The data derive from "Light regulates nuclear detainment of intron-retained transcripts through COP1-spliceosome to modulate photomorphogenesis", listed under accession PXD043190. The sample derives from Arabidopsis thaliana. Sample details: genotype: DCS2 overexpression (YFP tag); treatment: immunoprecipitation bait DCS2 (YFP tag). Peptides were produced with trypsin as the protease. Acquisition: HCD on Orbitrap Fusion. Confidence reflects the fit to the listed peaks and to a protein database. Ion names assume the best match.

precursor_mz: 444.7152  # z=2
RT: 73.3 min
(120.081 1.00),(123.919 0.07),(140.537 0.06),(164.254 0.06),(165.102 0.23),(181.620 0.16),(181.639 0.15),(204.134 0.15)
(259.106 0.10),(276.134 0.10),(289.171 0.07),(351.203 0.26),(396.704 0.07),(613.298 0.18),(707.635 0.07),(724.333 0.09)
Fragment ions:
y2 204.13
y3 351.20
y5 613.30
b2 276.13
y6-NH3 724.33
b2-NH3 259.11
immonium F 120.08
Suggested sequence: FQFDFGK
Match confidence: probable, 90%
Could also be: none
Molecular formula: C44H57N9O11 | Calculated mass: 887.4178 Da | Precursor error: -2.1 ppm | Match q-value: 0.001 | Measured neutral mass: 887.416 Da | Peptide ends: one end was not made by the enzyme | Residues whose order the peaks leave open: F1-Q2, F3-D4, G6-K7